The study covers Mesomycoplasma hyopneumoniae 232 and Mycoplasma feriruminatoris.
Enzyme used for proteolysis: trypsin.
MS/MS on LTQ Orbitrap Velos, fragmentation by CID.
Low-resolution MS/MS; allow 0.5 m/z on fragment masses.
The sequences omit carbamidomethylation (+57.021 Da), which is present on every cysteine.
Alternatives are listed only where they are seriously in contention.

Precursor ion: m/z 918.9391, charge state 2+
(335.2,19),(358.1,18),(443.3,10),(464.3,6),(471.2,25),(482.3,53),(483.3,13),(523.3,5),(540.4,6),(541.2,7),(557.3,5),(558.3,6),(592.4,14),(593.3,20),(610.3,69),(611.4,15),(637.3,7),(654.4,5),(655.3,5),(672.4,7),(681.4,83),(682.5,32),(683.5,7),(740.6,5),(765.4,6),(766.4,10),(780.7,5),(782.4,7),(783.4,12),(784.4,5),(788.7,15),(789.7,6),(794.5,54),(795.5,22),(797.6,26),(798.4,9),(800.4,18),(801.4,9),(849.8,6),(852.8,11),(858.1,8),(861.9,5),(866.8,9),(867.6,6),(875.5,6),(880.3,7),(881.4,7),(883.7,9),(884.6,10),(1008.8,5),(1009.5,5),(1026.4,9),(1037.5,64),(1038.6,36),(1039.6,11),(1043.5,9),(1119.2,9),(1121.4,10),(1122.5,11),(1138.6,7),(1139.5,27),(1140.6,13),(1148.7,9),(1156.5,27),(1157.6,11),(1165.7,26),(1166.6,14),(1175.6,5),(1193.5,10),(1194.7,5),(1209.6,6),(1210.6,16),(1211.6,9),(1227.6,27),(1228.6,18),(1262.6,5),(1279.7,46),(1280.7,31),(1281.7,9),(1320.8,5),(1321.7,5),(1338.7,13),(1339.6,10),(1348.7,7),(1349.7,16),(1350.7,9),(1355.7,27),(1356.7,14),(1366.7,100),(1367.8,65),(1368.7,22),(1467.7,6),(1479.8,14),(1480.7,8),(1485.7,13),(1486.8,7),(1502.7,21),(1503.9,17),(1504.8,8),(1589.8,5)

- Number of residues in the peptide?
  The peptide is 16 residues long.

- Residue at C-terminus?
  Lysine, K.

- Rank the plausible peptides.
  DQNLSNQDQLAQFSTK [0.99]

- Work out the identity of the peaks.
  335.2 y3; 358.1 b3; 464.3 y4-H2O; 471.2 b4; 482.3 y4; 483.3 y4 M+1; 540.4 b5-H2O; 541.2 b5-NH3; 558.3 b5; 593.3 y5-NH3; 610.3 y5; 611.4 y5 M+1; 654.4 b6-H2O; 672.4 b6; 681.4 y6; 682.5 y6 M+1; 740.6 y13++; 782.4 b7-H2O; 783.4 b7-NH3; 784.4 b7-NH3 M+1; 794.5 y7; 795.5 y7 M+1; 797.6 y14++; 800.4 b7; 801.4 b7 M+1; 1026.4 b9-NH3; 1037.5 y9; 1038.6 y9 M+1; 1043.5 b9; 1138.6 b10-H2O; 1139.5 b10-NH3; 1140.6 b10-NH3 M+1; 1156.5 b10; 1157.6 b10 M+1; 1165.7 y10; 1166.6 y10 M+1; 1209.6 b11-H2O; 1210.6 b11-NH3; 1211.6 b11-NH3 M+1; 1227.6 b11; 1228.6 b11 M+1; 1262.6 y11-NH3; 1279.7 y11; 1280.7 y11 M+1; 1348.7 y12-H2O; 1349.7 y12-NH3; 1350.7 y12-NH3 M+1; 1355.7 b12; 1356.7 b12 M+1; 1366.7 y12; 1367.8 y12 M+1; 1479.8 y13; 1480.7 y13 M+1; 1485.7 b13-NH3; 1486.8 b13-NH3 M+1; 1502.7 b13; 1503.9 b13 M+1; 1589.8 b14

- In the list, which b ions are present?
  b3, b4, b5, b6, b7, b9, b10, b11, b12, b13 and b14.

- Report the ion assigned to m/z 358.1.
  m/z 358.1 corresponds to b3, i.e. the first 3 residues (DQN), charge 1+.